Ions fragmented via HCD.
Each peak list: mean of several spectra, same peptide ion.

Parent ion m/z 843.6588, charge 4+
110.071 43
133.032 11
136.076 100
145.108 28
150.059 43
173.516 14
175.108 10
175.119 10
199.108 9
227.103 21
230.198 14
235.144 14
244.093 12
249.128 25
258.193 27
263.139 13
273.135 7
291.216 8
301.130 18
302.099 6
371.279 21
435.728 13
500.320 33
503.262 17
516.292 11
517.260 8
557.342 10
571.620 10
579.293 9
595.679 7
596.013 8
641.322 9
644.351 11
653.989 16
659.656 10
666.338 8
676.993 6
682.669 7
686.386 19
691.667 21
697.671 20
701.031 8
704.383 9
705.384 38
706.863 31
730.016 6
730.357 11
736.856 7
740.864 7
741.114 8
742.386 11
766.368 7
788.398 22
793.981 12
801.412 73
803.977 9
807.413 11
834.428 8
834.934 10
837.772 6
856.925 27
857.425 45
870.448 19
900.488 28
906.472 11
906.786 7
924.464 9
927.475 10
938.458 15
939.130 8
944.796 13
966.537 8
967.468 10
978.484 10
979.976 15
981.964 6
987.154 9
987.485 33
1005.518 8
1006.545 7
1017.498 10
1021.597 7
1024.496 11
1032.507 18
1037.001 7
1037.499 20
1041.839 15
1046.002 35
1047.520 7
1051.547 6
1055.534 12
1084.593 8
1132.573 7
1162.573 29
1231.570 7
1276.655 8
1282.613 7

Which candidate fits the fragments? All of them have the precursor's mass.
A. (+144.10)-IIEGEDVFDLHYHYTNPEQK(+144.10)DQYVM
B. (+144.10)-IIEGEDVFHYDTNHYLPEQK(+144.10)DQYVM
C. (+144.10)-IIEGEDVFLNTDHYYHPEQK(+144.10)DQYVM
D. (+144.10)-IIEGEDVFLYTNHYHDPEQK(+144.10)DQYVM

A = (+144.10)-IIEGEDVFDLHYHYTNPEQK(+144.10)DQYVM. Matched b and y ions by option: 25 for A, 21 for B, 21 for C and 21 for D.

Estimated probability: 99%
Matched peaks: 110.071 [Imm-H] | 136.076 [Imm-Y] | 145.108 [cleaved tag] | 150.059 [y1] | 199.108 [internal-PE-CO] | 227.103 [internal-PE] | 230.198 [a1] | 235.144 [internal-YV-CO] | 244.093 [internal-DQ] | 249.128 [y2] | 258.193 [b1] | 263.139 [internal-YV] | 273.135 [internal-HY-CO] | 301.130 [internal-HY] | 302.099 [internal-GED] | 371.279 [b2] | 500.320 [b3] | 516.292 [internal-QK(+144.10)D] | 557.342 [b4] | 571.620 [b13+++] | 641.322 [y9++] | 644.351 [internal-QK(+144.10)DQ] | 659.656 [b15+++] | 686.386 [b5] | 697.671 [b16+++] | 706.863 [b11++] | 730.016 [b17+++] | 730.357 [b17+++ 13C] | 742.386 [internal-PEQK(+144.10)D] | 788.398 [b12++] | 801.412 [b6] | 856.925 [b13++] | 857.425 [b13++ 13C] | 870.448 [internal-PEQK(+144.10)DQ] | 900.488 [b7] | 927.475 [y6] | 938.458 [b14++] | 944.796 [b21+++] | 979.976 [b15-H2O++] | 987.485 [b22+++] | 1037.001 [b16-H2O++] | 1041.839 [b23+++] | 1046.002 [b16++] | 1055.534 [y7] | 1162.573 [b9]